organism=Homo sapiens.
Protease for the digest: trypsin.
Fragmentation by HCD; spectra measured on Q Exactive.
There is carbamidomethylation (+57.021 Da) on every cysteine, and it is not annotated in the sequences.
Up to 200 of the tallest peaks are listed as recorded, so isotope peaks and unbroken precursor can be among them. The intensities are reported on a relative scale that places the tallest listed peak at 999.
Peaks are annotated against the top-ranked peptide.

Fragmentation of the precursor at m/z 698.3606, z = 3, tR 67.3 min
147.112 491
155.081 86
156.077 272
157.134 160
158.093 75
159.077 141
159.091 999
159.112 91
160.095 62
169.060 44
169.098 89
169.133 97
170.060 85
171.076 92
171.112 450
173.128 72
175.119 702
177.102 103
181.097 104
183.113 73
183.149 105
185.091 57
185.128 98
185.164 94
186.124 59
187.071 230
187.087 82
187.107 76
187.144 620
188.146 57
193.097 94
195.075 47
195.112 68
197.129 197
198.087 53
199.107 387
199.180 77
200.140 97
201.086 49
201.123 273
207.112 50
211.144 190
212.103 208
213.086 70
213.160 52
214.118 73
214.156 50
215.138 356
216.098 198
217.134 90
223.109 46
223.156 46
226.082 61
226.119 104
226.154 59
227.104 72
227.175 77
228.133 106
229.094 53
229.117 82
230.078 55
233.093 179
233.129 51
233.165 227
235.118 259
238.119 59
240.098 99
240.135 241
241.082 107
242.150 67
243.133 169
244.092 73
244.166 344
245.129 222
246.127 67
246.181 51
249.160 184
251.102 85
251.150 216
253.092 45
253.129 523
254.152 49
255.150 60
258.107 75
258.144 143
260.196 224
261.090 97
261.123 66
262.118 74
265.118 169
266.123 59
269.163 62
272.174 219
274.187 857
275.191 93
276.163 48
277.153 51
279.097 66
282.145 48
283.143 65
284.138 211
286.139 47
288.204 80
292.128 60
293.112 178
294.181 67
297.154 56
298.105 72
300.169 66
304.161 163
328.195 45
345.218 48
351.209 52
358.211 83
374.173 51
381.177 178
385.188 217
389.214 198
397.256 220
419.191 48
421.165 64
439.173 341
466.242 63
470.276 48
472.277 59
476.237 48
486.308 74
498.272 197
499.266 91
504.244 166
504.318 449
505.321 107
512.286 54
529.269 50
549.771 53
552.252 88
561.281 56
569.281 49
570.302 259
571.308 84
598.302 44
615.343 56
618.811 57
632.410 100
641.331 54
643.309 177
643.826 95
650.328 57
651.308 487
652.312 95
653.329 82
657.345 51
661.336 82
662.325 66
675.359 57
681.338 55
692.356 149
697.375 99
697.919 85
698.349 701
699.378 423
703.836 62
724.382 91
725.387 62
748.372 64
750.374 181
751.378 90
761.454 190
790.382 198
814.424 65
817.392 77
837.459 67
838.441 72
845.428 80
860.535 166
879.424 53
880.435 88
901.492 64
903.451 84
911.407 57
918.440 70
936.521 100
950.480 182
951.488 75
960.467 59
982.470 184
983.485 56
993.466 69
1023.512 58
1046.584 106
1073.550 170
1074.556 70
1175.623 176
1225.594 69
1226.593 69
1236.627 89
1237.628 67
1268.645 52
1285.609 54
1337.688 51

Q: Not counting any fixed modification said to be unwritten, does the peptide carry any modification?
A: No modifications to list.

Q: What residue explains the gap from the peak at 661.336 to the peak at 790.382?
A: The gap is 129.046, which matches glutamate (E), residue mass 129.043.

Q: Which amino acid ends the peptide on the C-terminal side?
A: Lysine (K)

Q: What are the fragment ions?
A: y1+ (147.112), imm. W (159.091), imm. W 13C (160.095), a2+ (171.112), b2-H2O+ (181.097), b2+ (199.107), y2+ (260.196), int. GEV (286.139), int. PFI (358.211), b3+ (385.188), a4+ (470.276), y4-H2O+ (486.308), b4+ (498.272), y4+ (504.318), y4+ 13C (505.321), y5+ (632.410), y11-NH3++ (643.826), b5+ (661.336), parent-H2O+++ (692.356), y6+ (761.454), b6+ (790.382), int. PWLYEQ (817.392), y7+ (860.535), b7+ (918.440), y9+ (1046.584), y10+ (1175.623)

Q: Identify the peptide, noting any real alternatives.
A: TPWLYEQEGEVEKPFIK (confidence 99%)

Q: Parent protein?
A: Pericentriolar material 1 protein (PCM1, Q15154), residues 1209 to 1225.